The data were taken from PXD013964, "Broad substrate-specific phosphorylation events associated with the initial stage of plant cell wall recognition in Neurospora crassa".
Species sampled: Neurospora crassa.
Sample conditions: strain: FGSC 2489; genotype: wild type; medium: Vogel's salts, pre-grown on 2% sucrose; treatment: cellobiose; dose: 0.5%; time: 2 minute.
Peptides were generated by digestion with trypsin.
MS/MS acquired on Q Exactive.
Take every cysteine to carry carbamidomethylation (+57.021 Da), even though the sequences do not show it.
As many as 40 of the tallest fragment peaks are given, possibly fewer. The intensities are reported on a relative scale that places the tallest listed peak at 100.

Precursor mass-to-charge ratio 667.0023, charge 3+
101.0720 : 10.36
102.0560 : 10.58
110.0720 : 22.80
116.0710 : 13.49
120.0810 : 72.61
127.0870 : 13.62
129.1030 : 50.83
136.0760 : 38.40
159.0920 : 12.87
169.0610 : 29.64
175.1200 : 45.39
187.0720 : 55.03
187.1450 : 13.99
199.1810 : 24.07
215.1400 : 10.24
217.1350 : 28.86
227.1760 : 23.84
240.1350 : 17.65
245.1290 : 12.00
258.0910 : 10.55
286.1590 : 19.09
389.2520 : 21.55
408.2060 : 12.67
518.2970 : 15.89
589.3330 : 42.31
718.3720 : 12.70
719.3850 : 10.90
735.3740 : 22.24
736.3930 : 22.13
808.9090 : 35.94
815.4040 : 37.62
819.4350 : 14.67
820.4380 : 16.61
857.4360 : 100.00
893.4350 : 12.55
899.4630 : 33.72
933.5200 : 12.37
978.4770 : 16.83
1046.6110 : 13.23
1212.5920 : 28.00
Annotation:
- 175.12: y1 +R
- 389.25: y3 +TL
- 518.30: y4 +E
- 589.33: y5 +A
- 899.46: y7 +YF
- 1212.59: y10 +PTD
- 735.37: y12 2+ +TR
- 808.91: y13 2+ +F
- 857.44: y14 2+ +P
- 187.07: b2 +EG
- 169.06: b2-H2O
- 102.06: a1
- 187.15: TL-CO internal
- 215.14: TL internal
- 217.14: PF-CO internal
- 245.13: PF internal
- 120.08: immonium F
- 136.08: immonium Y
Candidate: EGVPFTRPTDYFAETLR - 99%
Elemental formula: C91H135N23O28
Explained intensity: 61%
Cleavages seen: 10 of 16
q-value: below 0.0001
From protein: Uncharacterized protein (NCU01257, Q1K6R5)
Residues: 240-256
Taxon: Neurospora crassa
Measured neutral mass: 1997.985 Da